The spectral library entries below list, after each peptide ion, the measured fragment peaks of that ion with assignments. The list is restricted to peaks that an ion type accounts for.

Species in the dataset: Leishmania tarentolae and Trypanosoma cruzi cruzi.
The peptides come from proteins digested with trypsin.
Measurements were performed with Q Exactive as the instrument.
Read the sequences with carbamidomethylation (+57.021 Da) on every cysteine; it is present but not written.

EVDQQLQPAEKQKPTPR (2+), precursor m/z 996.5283
1. mz[244.093]=0.07 [internal-DQ]
2. mz[370.210]=0.06 [internal-QQL]
3. mz[372.150]=0.11 [internal-DQQ]
4. mz[470.271]=0.20 [y4+]
5. mz[472.210]=0.06 [b4+]
6. mz[598.366]=0.06 [y5+]
7. mz[600.261]=0.12 [b5+]
8. mz[695.339]=0.10 [b6-H2O+]
9. mz[713.344]=0.14 [b6+]
10. mz[726.425]=0.07 [y6+]
11. mz[816.450]=0.09 [y14-NH3++]
12. mz[824.961]=0.21 [y14++]
13. mz[841.405]=0.11 [b7+]
14. mz[882.473]=0.11 [y15++]
15. mz[987.524]=0.43 [precursor-H2O++]
16. mz[1151.655]=1.00 [y10+]
17. mz[1279.704]=0.30 [y11+]
18. mz[1392.804]=0.19 [y12+]
19. mz[1522.793]=0.09 [b13+]
Posterior probability: 0.99

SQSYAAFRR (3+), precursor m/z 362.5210
1. mz[84.045]=0.19 [imm(Q-NH3)]
2. mz[112.087]=0.20 [imm(R-NH3)]
3. mz[136.075]=0.55 [imm(Y)]
4. mz[175.118]=0.19 [y1+]
5. mz[216.098]=0.20 [b2+]
6. mz[310.686]=0.22 [y5++]
7. mz[392.215]=0.30 [y6++]
8. mz[435.732]=1.00 [y7++]
9. mz[491.246]=0.51 [y8-NH3++]
10. mz[532.305]=0.19 [y4-NH3+]
Posterior probability: 0.98

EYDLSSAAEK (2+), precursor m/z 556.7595
1. mz[84.045]=0.10 [imm(E-H2O)]
2. mz[84.081]=0.06 [imm(K-NH3)]
3. mz[86.097]=1.00 [imm(L/I)]
4. mz[88.040]=0.11 [imm(D)]
5. mz[102.055]=0.13 [a1+]
6. mz[129.102]=0.09 [y1-H2O+]
7. mz[130.086]=0.06 [y1-NH3+]
8. mz[136.076]=0.35 [imm(Y)]
9. mz[147.113]=0.15 [y1+]
10. mz[201.086]=0.03 [internal-AE]
11. mz[201.123]=0.17 [internal-LS]
12. mz[228.098]=0.03 [internal-SSA-H2O]
13. mz[229.118]=0.05 [internal-DL]
14. mz[230.114]=0.03 [internal-SAA]
15. mz[246.109]=0.05 [internal-SSA]
16. mz[258.145]=0.10 [y2-H2O+]
17. mz[265.118]=0.61 [a2+]
18. mz[275.102]=0.30 [b2-H2O+]
19. mz[276.155]=0.13 [y2+]
20. mz[279.098]=0.04 [internal-YD]
21. mz[293.114]=0.03 [b2+]
22. mz[316.150]=0.03 [internal-DLS]
23. mz[317.146]=0.06 [internal-SSAA]
24. mz[347.192]=0.17 [y3+]
25. mz[390.129]=0.26 [b3-H2O+]
26. mz[408.139]=0.04 [b3+]
27. mz[418.231]=0.11 [y4+]
28. mz[505.261]=0.28 [y5+]
29. mz[574.283]=0.05 [y6-H2O+]
30. mz[590.243]=0.03 [b5-H2O+]
31. mz[592.294]=0.78 [y6+]
32. mz[705.378]=0.19 [y7+]
33. mz[820.404]=0.35 [y8+]
Posterior probability: 0.99